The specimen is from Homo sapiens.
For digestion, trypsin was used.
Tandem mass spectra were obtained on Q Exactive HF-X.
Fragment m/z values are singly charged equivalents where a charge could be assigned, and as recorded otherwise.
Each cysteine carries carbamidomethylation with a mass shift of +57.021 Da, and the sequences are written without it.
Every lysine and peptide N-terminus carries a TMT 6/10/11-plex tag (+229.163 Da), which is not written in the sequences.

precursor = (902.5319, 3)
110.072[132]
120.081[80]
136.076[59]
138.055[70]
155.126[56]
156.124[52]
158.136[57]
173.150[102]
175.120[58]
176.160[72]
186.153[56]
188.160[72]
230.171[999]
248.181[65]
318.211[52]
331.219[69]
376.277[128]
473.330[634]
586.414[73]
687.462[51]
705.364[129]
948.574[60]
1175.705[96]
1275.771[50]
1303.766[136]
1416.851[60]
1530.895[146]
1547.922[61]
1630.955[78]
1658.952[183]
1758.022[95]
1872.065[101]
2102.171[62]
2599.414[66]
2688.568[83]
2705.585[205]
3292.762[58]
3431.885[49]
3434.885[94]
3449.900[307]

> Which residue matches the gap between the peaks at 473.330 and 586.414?
The residue matching the gap of 113.084 is leucine or isoleucine (L/I), residue mass 113.084.

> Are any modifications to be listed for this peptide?
No modification to report.

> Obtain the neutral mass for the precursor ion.
2704.574 Da = 3 × (m/z − 1.00728).

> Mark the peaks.
* 376.277 = y1 +K
* 473.330 = y2 +P
* 586.414 = y3 +L
* 687.462 = y4 +T
* 948.574 = y6 +NF
* 331.219 = b1 +T
* 705.364 = b5
* 1175.705 = b7 +LK
* 1303.766 = b8 +Q
* 1416.851 = b9 +L
* 1530.895 = b10 +N
* 1658.952 = b11 +Q
* 1758.022 = b12 +V
* 1872.065 = b13 +N
* 2102.171 = b15-H2O
* 1275.771 = a8
* 1630.955 = a11
* 2705.585 = prec
* 120.081 = imm F
* 230.171 = tag ion

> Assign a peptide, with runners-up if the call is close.
  TASTDLKQLNQVNFTLPK: 99%

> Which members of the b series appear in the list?
b1, b5, b7, b8, b9, b10, b11, b12 and b13.

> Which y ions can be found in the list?
y1, y2, y3, y4 and y6.

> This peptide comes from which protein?
Rab11 family-interacting protein 1 (RAB11FIP1, Q6WKZ4), residues 278 to 295.